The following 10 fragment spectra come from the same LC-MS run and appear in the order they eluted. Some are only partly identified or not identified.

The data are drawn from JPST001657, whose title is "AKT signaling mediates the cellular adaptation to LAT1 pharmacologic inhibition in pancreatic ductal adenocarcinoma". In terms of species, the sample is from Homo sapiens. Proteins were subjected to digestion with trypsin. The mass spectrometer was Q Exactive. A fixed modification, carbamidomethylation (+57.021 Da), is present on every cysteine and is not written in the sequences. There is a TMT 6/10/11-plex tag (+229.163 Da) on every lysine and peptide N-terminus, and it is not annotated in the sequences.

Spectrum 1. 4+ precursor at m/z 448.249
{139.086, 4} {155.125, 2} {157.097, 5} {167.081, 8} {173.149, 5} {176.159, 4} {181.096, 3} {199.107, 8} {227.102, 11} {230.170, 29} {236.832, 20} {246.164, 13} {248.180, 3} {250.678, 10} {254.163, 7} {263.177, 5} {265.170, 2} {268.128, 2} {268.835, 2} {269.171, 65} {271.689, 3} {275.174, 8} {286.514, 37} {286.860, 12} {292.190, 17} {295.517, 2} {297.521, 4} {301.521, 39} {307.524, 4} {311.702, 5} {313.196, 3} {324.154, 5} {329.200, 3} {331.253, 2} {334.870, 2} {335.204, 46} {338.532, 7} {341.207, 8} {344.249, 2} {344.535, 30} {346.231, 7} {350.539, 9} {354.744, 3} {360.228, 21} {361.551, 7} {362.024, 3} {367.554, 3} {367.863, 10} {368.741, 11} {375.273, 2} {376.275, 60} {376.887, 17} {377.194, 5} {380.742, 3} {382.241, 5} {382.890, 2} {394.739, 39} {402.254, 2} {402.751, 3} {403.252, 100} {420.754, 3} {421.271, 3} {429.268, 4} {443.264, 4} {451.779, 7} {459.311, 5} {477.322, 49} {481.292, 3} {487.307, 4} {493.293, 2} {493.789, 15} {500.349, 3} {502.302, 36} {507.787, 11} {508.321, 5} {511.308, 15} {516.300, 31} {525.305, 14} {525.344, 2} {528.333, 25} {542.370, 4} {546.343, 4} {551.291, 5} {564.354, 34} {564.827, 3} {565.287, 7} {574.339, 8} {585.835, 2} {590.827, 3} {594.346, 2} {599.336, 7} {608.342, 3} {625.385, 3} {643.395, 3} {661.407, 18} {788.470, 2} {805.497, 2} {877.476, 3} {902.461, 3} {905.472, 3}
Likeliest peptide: RRPPS(ph)PEPSTK, 0.99
Formula: C69[13C]8H131N20[15N]2O24P
From protein: Spectrin beta chain, non-erythrocytic 1 (SPTBN1, Q01082)
Position in protein: 2098-2108
Organism: Homo sapiens
Labelled peaks:
y1+: 376.28
y2+: 477.32
y3+: 564.35
y4+: 661.41
b2+: 542.37
b2++: 271.69
b4++: 368.74
b4+++: 246.16
b7++: 565.29
b7+++: 377.19
y2-H2O+: 459.31
y3-H2O+: 546.34
y4-H2O+: 643.40
b2-NH3+: 525.34
b2-NH3++: 263.18
b3-NH3++: 311.70
b4-NH3++: 360.23
b5-H3PO4+: 805.50
b5-H3PO4++: 403.25
b6-H3PO4++: 451.78
b7-H3PO4++: 516.30
b8-H3PO4++: 564.83
b9-H3PO4++: 608.34
internal-PEP: 324.15
intact tag: 230.17

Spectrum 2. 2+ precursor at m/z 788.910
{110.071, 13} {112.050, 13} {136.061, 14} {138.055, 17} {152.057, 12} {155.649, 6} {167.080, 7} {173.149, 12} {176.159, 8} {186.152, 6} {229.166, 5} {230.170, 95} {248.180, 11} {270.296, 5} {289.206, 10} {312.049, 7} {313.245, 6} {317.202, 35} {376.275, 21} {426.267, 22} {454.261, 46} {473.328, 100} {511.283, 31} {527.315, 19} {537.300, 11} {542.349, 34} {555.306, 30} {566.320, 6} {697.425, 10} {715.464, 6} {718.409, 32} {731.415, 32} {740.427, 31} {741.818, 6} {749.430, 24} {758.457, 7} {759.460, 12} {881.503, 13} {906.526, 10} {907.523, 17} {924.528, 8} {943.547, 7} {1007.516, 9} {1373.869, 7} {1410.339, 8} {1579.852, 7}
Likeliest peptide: SHTPSPTS(ph)PK, 0.55; alternatively SHTPS(ph)PTSPK, 0.45
From protein: Adenylyl cyclase-associated protein 2 (CAP2, P40123)
Position in protein: 305-314
Organism: Homo sapiens
Labelled peaks (top candidate):
y1+: 376.28
y2+: 473.33
b1+: 317.20
b2+: 454.26
b3+: 555.31
y3-H3PO4+: 542.35
y7-H3PO4+: 924.53
b3-H2O+: 537.30
a1+: 289.21
a2+: 426.27
a3+: 527.32
Imm-H: 110.07
intact tag: 230.17

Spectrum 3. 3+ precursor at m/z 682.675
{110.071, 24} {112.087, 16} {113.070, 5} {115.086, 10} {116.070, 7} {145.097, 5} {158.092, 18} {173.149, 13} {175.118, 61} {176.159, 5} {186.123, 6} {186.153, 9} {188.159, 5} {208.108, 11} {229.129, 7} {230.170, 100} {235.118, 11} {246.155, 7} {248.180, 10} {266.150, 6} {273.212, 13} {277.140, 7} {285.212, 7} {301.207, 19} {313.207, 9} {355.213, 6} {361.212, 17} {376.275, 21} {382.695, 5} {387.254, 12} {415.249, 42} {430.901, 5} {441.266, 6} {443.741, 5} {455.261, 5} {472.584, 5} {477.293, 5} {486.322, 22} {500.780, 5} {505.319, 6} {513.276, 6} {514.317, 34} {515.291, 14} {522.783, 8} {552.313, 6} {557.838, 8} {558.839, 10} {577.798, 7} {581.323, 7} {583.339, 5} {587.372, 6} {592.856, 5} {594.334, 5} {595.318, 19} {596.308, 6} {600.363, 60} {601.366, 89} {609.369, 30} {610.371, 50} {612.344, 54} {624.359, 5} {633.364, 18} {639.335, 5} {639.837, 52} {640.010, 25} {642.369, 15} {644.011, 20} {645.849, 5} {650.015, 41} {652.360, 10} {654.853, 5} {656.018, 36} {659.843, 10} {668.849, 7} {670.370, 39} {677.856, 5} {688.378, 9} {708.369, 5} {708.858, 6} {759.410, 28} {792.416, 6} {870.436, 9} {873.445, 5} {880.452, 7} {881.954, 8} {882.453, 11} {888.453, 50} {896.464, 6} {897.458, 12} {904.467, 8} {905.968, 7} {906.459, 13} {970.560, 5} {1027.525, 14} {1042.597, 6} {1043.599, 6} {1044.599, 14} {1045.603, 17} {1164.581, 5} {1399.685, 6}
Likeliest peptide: ANVSS(ph)PHREFPPATAR, 0.70; alternatively ANVS(ph)SPHREFPPATAR, 0.30
From protein: Proteasome inhibitor PI31 subunit (PSMF1, Q92530)
Position in protein: 149-164
Organism: Homo sapiens
Labelled peaks (top candidate):
y1+: 175.12
y2+: 246.16
y5+: 515.29
y6+: 612.34
y7+: 759.41
y8+: 888.45
y9++: 522.78
y11++: 639.84
b1+: 301.21
b2+: 415.25
b3+: 514.32
y1-NH3+: 158.09
y2-NH3+: 229.13
y6-H2O+: 594.33
y6-NH3+: 595.32
y8-H2O+: 870.44
y9-NH3+: 1027.53
y10-NH3+: 1164.58
b4-H2O+: 583.34
b5-H3PO4+: 670.37
b10-H3PO4++: 668.85
a1+: 273.21
a2+: 387.25
a3+: 486.32
precursor-H3PO4+++: 650.02
internal-PPA: 266.15
Imm-H: 110.07
Imm-R-NH3: 112.09
intact tag: 230.17

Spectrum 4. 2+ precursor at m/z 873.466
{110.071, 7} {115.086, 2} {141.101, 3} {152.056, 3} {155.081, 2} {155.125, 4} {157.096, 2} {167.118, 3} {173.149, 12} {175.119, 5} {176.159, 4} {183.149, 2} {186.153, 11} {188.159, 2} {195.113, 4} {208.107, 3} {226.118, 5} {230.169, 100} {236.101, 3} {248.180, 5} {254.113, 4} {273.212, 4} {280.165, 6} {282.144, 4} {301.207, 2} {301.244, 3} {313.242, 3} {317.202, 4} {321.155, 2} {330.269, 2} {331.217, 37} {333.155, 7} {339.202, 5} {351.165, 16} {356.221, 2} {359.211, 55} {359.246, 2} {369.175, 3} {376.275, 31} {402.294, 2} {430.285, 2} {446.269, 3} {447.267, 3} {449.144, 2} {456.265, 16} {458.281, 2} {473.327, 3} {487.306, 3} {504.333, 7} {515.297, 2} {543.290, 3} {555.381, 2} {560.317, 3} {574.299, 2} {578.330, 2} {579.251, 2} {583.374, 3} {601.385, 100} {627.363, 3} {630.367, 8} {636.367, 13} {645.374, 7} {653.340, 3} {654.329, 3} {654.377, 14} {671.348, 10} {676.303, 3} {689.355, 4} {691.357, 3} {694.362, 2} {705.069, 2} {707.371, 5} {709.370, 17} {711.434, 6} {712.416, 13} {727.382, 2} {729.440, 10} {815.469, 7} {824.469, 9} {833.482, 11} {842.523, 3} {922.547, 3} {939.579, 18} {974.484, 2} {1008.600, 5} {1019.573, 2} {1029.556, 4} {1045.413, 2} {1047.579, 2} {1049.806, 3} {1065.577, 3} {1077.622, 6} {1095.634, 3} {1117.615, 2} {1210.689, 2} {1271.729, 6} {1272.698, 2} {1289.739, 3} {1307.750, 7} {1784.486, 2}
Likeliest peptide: EPPSS(ph)PLQPQK, 0.90; alternatively EPPS(ph)SPLQPQK, 0.10
Formula: C69[13C]8H127N16[15N]2O25P
From protein: La-related protein 4B (LARP4B, Q92615)
Position in protein: 660-670
Organism: Homo sapiens
Labelled peaks (top candidate):
y1+: 376.28
y2+: 504.33
y3+: 601.39
y4+: 729.44
y5+: 842.52
y6+: 939.58
y10++: 694.36
b1+: 359.21
b2+: 456.27
y1-NH3+: 359.25
y2-NH3+: 487.31
y3-H2O+: 583.37
y4-H2O+: 711.43
y4-NH3+: 712.42
y6-NH3+: 922.55
y7-H3PO4+: 1008.60
y8-H3PO4+: 1095.63
y10-H3PO4+: 1289.74
y10-H3PO4++: 645.37
b5-H3PO4+: 709.37
a1+: 331.22
precursor-H3PO4++: 824.47
internal-PP-CO: 167.12
internal-PP: 195.11
internal-QP: 226.12
internal-PPS: 282.14
internal-PLQ: 339.20
internal-PPSS(ph): 449.14
intact tag: 230.17

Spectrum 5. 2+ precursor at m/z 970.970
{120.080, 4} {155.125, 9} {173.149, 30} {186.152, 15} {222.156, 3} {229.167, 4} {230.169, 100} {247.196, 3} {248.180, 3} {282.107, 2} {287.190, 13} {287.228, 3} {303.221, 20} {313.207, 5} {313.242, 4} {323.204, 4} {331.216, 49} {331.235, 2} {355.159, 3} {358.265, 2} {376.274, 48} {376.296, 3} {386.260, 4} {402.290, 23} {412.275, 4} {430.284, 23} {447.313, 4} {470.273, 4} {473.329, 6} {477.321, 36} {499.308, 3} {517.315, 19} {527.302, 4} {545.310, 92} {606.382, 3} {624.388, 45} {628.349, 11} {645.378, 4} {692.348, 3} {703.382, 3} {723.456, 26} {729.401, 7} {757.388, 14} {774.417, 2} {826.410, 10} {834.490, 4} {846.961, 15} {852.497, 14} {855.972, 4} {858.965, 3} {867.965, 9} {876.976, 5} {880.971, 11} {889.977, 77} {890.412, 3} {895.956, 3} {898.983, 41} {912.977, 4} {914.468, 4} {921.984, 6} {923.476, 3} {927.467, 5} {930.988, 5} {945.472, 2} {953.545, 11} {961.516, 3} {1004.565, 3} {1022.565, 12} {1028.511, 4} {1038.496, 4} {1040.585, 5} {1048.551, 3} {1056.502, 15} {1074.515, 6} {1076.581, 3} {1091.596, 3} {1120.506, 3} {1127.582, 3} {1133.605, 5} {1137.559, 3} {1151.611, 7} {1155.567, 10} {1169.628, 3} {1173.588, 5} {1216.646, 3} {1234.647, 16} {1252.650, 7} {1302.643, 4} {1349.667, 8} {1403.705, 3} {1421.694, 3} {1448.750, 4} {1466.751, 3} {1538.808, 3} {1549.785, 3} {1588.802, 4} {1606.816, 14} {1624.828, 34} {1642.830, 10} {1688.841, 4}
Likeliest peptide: TVDM(ox)ES(ph)TEVFTK, 0.98
Formula: C75[13C]8H136N15[15N]2O31PS
From protein: Alpha-S2-casein (CSN1S2, P02663)
Position in protein: 153-164
Organism: Bos taurus
Labelled peaks:
y1+: 376.27
y2+: 477.32
y3+: 624.39
y4+: 723.46
y5+: 852.50
y6+: 953.55
b1+: 331.22
b2+: 430.28
b3+: 545.31
b4+: 692.35
y1-H2O+: 358.27
y3-H2O+: 606.38
y5-H2O+: 834.49
y7-H3PO4+: 1022.57
y8-H3PO4+: 1151.61
b2-H2O+: 412.28
b3-H2O+: 527.30
b4-CH4SO+: 628.35
b5-CH4SO+: 757.39
b6-H3PO4+: 890.41
b8-H3PO4+: 1120.51
a1+: 303.22
a2+: 402.29
a3+: 517.32
precursor-H3PO4++: 921.98
Imm-F: 120.08
intact tag: 230.17

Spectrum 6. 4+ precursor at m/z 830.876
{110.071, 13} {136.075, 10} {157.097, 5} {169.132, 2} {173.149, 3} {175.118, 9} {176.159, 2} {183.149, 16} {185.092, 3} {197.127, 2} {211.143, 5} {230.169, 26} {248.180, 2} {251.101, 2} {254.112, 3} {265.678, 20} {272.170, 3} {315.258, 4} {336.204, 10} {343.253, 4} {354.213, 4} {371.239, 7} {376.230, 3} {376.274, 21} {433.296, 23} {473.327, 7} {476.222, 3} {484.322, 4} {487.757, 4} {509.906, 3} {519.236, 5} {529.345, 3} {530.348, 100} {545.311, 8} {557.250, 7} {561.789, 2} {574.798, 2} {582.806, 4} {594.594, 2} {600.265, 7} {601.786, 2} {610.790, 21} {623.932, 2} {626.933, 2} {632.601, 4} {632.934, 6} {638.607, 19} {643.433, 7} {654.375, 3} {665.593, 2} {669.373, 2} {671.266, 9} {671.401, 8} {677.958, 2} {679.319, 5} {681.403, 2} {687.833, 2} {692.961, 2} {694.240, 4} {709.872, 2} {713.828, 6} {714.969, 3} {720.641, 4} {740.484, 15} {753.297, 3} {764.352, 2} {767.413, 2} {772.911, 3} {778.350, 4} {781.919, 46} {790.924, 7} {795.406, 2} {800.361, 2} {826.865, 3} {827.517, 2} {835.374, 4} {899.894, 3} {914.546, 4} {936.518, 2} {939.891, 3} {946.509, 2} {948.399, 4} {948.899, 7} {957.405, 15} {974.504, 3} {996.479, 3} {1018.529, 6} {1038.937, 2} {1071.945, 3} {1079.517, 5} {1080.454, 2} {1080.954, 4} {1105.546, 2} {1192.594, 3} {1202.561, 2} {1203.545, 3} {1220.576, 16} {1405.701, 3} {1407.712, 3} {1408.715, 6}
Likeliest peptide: GRLDSSEMDHS(ph)ENEDYTMSSPLPGK, 0.99
Formula: C129[13C]8H217N34[15N]2O53PS2
From protein: Sister chromatid cohesion protein PDS5 homolog B (PDS5B, Q9NTI5)
Position in protein: 1172-1196
Organism: Homo sapiens
Labelled peaks:
y1+: 376.27
y2+: 433.30
y3+: 530.35
y3++: 265.68
y4+: 643.43
y5+: 740.48
y6+: 827.52
y7+: 914.55
b4+: 671.40
b4++: 336.20
b7+: 974.50
b7++: 487.76
b8+: 1105.55
b9+: 1220.58
b9++: 610.79
b10++: 679.32
b15+++: 671.27
b4-NH3+: 654.38
b9-H2O+: 1202.56
b9-NH3+: 1203.55
b9-H2O++: 601.79
b11-H3PO4++: 713.83
b12-H3PO4++: 778.35
b13-H3PO4++: 835.37
b14-H3PO4++: 899.89
b15-H3PO4++: 957.41
b16-H3PO4++: 1038.94
a7+: 946.51
internal-SP-CO: 157.10
internal-PL-CO: 183.15
internal-SP: 185.09
internal-PL: 211.14
Imm-H: 110.07
Imm-Y: 136.08
intact tag: 230.17

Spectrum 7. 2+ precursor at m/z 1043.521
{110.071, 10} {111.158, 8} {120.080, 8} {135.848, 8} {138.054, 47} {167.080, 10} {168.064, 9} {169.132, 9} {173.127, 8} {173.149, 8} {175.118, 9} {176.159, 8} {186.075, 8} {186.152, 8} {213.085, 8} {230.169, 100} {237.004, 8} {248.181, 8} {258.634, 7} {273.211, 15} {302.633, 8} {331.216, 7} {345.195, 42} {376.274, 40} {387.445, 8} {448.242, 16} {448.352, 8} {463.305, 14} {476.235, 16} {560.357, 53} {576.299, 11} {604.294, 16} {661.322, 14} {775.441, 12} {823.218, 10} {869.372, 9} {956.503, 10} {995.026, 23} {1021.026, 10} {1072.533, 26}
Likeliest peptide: DMQGLS(ph)LDAASQPSK, 0.98
Formula: C79[13C]8H147N20[15N]2O32PS
From protein: Multivesicular body subunit 12A (MVB12A, Q96EY5)
Position in protein: 165-179
Organism: Homo sapiens
Labelled peaks:
y1+: 376.27
y2+: 463.31
y3+: 560.36
y5+: 775.44
b1+: 345.20
b2+: 476.24
b3+: 604.29
b7-H3PO4+: 956.50
a2+: 448.24
a3+: 576.30
intact tag: 230.17

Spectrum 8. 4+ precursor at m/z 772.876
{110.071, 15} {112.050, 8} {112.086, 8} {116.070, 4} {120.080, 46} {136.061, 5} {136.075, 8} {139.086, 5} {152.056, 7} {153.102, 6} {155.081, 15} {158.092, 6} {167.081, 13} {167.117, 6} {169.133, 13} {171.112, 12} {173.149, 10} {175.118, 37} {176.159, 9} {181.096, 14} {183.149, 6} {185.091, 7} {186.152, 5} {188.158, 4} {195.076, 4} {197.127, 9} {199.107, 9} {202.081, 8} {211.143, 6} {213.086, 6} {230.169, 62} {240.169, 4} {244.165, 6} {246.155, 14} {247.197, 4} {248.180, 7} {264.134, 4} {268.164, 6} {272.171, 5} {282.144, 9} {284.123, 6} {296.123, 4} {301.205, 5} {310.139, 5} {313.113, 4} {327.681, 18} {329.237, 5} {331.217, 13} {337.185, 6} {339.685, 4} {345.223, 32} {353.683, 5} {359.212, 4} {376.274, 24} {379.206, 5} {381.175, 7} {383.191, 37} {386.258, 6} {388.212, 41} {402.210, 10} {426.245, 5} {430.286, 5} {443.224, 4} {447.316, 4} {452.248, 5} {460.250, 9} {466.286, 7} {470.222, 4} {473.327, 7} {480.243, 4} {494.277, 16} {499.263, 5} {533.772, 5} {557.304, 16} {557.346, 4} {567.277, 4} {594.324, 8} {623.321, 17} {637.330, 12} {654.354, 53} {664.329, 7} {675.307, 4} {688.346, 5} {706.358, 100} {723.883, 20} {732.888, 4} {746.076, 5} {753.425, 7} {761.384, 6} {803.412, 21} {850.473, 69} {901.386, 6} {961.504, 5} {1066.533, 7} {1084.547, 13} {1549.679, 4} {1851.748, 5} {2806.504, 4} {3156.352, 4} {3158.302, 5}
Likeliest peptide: TYET(ph)PPPSPGLDPTFSNQPVPPDAVR, 0.98
Formula: C133[13C]4H208N32[15N]O46P
From protein: MAGUK p55 subfamily member 2 (MPP2, Q14168)
Position in protein: 138-163
Organism: Homo sapiens
Labelled peaks:
y1+: 175.12
y3+: 345.22
y4+: 460.25
y5+: 557.30
y6+: 654.35
y6++: 327.68
y7+: 753.43
y8+: 850.47
b1+: 331.22
b2+: 494.28
b3+: 623.32
b5+: 901.39
y1-NH3+: 158.09
y4-NH3+: 443.22
y6-NH3+: 637.33
y9-NH3+: 961.50
b4-H3PO4+: 706.36
b5-H3PO4+: 803.41
b8-H3PO4+: 1084.55
a2+: 466.29
internal-PG: 155.08
internal-PS-H2O: 167.08
internal-PV-CO: 169.13
internal-GL: 171.11
internal-PT-H2O: 181.10
internal-PS: 185.09
internal-PV: 197.13
internal-PT: 199.11
internal-SN: 202.08
internal-DP: 213.09
internal-PPS-H2O: 264.13
internal-PGL: 268.16
internal-PPS: 282.14
internal-PDA: 284.12
internal-PPD: 310.14
internal-PPDA: 381.18
internal-PGLD: 383.19
internal-PSPGL: 452.25
internal-PGLDP: 480.24
internal-PSPGLD: 567.28
internal-PTFSNQ: 675.31
Imm-R-NH3: 112.09
Imm-F: 120.08
Imm-Y: 136.08
intact tag: 230.17

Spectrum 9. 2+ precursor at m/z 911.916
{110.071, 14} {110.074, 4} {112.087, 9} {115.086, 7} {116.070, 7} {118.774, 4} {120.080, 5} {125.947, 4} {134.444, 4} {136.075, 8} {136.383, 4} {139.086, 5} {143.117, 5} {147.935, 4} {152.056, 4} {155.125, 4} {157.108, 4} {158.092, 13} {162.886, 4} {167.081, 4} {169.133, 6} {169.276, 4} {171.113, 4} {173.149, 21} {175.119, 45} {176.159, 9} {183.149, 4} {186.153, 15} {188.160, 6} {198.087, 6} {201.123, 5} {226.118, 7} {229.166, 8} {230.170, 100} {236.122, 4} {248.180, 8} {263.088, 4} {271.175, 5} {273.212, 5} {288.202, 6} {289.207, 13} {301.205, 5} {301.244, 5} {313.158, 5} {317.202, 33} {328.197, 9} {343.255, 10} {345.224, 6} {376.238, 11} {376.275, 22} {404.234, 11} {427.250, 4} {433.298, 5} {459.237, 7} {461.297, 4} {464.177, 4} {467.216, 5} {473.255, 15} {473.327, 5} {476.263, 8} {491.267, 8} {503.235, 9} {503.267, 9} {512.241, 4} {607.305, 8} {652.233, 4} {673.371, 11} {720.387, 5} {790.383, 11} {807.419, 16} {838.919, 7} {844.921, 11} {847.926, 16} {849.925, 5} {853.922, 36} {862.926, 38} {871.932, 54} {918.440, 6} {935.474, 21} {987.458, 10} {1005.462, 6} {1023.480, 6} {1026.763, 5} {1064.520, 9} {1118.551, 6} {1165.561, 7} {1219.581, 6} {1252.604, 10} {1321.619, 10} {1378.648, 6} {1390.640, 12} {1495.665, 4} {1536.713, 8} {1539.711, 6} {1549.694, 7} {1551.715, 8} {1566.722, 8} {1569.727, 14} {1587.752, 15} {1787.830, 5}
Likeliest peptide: SSS(ph)STEQSLMMGLR, 0.60; alternatively SSSS(ph)TEQSLMMGLR, 0.35
From protein: Zinc finger protein 687 (ZNF687, Q8N1G0)
Position in protein: 1116-1129
Organism: Homo sapiens
Labelled peaks (top candidate):
y1+: 175.12
y2+: 288.20
y3+: 345.22
y4+: 476.26
y5+: 607.31
y6+: 720.39
y7+: 807.42
y8+: 935.47
y9+: 1064.52
y10+: 1165.56
y11+: 1252.60
b1+: 317.20
b2+: 404.23
y1-H2O+: 157.11
y1-NH3+: 158.09
y2-NH3+: 271.18
y3-NH3+: 328.20
y4-NH3+: 459.24
y12-H3PO4+: 1321.62
b3-H3PO4+: 473.26
b6-H3PO4+: 790.38
b7-H3PO4+: 918.44
b8-H3PO4+: 1005.46
b9-H3PO4+: 1118.55
a1+: 289.21
a2+: 376.24
precursor-H3PO4++: 862.93
Imm-R-NH3: 112.09
intact tag: 230.17

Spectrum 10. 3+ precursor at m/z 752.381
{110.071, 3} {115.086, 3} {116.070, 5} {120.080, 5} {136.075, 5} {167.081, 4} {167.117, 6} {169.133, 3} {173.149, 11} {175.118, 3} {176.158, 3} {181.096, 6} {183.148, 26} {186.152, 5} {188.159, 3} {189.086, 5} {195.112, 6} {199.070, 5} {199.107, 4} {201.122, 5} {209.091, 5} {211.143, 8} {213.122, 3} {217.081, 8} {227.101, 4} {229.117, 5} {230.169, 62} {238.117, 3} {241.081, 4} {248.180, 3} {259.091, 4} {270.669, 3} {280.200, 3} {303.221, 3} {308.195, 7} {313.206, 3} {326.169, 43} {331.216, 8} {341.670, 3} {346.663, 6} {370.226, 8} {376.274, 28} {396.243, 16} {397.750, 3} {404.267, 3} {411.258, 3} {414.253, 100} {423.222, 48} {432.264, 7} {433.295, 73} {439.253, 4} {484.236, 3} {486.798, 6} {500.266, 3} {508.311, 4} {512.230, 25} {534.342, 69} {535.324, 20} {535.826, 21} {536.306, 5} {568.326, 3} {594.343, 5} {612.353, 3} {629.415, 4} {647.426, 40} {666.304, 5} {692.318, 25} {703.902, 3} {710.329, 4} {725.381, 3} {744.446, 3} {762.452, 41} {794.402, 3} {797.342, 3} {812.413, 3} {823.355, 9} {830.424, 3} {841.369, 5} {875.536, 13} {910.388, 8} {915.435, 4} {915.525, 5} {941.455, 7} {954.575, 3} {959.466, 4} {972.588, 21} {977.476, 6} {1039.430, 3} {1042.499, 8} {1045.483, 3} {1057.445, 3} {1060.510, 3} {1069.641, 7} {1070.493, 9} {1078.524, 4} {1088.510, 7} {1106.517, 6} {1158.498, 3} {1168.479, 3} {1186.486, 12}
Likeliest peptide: TT(ph)PTMSEEPPLDLTGK, 0.98
Formula: C89[13C]8H162N19[15N]2O35PS
From protein: Signal-induced proliferation-associated 1-like protein 3 (SIPA1L3, O60292)
Position in protein: 1702-1717
Organism: Homo sapiens
Labelled peaks:
y1+: 376.27
y2+: 433.30
y3+: 534.34
y4+: 647.43
y5+: 762.45
y6+: 875.54
y7+: 972.59
y7++: 486.80
y8+: 1069.64
y8++: 535.32
b1+: 331.22
b2+: 512.23
b4+: 710.33
b5+: 841.37
b7+: 1057.45
b8+: 1186.49
y4-H2O+: 629.42
y5-H2O+: 744.45
y7-H2O+: 954.58
b2-H3PO4+: 414.25
b4-H3PO4+: 612.35
b4-H2O+: 692.32
b5-H2O+: 823.36
b6-H3PO4+: 830.42
b6-H2O+: 910.39
b7-H3PO4+: 959.47
b7-H2O+: 1039.43
b8-H3PO4+: 1088.51
b8-H2O+: 1168.48
a1+: 303.22
a2+: 484.24
internal-PP-CO: 167.12
internal-PT-H2O: 181.10
internal-PL-CO: 183.15
internal-SE-CO: 189.09
internal-PP: 195.11
internal-SE-H2O: 199.07
internal-PT: 199.11
internal-LD-CO: 201.12
internal-EP-H2O: 209.09
internal-PL: 211.14
internal-SE: 217.08
internal-EP: 227.10
internal-LD: 229.12
internal-EE-H2O: 241.08
internal-EE: 259.09
internal-PPL: 308.20
internal-PLD: 326.17
internal-PPLD: 423.22
internal-PLDL: 439.25
internal-PPLDL: 536.31
intact tag: 230.17
y8++ iso1: 535.83